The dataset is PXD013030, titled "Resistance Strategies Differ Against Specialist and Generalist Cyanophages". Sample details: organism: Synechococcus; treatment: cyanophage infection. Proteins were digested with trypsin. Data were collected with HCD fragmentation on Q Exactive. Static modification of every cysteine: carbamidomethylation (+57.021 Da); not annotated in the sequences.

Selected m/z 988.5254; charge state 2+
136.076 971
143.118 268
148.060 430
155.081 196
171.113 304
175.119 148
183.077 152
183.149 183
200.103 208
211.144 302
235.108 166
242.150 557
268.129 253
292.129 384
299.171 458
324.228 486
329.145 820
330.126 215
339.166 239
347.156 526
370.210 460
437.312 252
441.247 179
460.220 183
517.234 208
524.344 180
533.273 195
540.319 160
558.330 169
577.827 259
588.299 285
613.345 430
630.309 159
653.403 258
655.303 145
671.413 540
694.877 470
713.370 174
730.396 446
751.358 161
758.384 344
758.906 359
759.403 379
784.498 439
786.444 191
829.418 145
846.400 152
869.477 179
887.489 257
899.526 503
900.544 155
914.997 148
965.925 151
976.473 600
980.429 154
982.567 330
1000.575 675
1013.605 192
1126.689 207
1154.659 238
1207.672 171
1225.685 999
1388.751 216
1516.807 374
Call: LPILSFIDTPGAYAGLQAE
Confidence in the match: 0.95
Mods: none
Chemical formula: C92H142N20O28
Calculated mass: 1975.0302 Da
Bonds covered: 13 of 18
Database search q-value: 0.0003
Neutral mass: 1975.036 Da
Specificity: one end was not made by the enzyme
Stretches of unproven order: L1-P2, P10-A12, A14-G15, Q17-A18
Fragment assignments:
Y immonium: 136.076
internal GL-28: 143.118
y1: 148.060
internal PG: 155.081
internal GL: 171.113
a2: 183.149
internal QA: 200.103
b2: 211.144
internal SF: 235.108
internal LQ: 242.150
internal GAY: 292.129
internal GLQ: 299.171
b3: 324.228
y3-18: 329.145
y3-17: 330.126
y3: 347.156
internal AGLQ: 370.210
b4: 437.312
internal PGAYA: 460.220
b5: 524.344
internal PILSF: 558.330
y6: 588.299
b6-18: 653.403
b6: 671.413
y7: 751.358
b7: 784.498
b8: 899.526
y10: 976.473
b9-18: 982.567
b9: 1000.575
b12-18: 1207.672
b12: 1225.685
b13: 1388.751
b15: 1516.807